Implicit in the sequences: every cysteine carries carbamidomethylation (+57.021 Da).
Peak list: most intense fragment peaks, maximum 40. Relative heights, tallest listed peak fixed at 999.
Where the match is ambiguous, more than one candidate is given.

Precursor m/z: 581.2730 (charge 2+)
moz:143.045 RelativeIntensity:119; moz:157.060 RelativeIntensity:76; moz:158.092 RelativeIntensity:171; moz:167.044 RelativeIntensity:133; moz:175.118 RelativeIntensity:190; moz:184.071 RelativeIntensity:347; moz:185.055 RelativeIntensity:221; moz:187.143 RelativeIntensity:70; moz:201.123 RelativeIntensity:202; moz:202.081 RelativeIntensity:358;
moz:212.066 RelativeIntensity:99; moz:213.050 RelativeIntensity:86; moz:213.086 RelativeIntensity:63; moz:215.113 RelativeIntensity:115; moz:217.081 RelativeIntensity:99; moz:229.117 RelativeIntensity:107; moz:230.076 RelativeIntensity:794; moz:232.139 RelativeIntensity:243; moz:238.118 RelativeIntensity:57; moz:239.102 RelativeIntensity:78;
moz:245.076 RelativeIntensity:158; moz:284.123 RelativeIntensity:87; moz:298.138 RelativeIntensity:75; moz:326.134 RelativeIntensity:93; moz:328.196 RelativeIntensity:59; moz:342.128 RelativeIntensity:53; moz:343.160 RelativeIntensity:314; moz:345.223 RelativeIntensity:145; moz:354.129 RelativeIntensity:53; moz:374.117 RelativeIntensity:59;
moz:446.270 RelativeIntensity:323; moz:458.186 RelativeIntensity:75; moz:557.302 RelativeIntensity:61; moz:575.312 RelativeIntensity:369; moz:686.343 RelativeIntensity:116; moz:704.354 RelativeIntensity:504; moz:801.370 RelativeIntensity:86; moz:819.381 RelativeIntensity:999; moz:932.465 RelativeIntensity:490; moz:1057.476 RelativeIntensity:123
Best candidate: NDLDEETLGR, probability 0.99
Modified residues: none | Monoisotopic mass: 1160.5309 Da | Mass error: +0.4 ppm | Bonds covered: 8 of 9 | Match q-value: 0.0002 | Protein: BMA-IFB-1, isoform b (bma-ifb-1, A0A0J9XVJ6) | Residues: 233-242 | Order not shown by the fragments: N1-D2
Peak annotations:
158.092 y1-NH3
175.118 y1
201.123 internal DL-CO
202.081 a2
212.066 b2-H2O
213.050 b2-NH3
215.113 y2-NH3
217.081 internal DE-CO
229.117 internal DL
230.076 b2
232.139 y2
245.076 internal DE
326.134 b3-NH3
328.196 y3-NH3
343.160 b3
345.223 y3
374.117 internal DEE
446.270 y4
458.186 b4
557.302 y5-H2O
575.312 y5
686.343 y6-H2O
704.354 y6
801.370 y7-H2O
819.381 y7
932.465 y8

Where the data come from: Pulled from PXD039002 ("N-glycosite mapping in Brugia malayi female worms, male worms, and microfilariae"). This one is from Brugia malayi. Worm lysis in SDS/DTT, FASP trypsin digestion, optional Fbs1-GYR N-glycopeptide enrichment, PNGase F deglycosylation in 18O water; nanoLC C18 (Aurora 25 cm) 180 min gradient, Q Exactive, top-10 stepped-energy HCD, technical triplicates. Conditions of this sample: material: whole worms; time: adult female; treatment: PNGase F deglycosylation in 18O water; extract: total tryptic peptides (no enrichment). The peptides result from digestion with trypsin. Fragmentation was carried out by HCD, with Q Exactive as the instrument.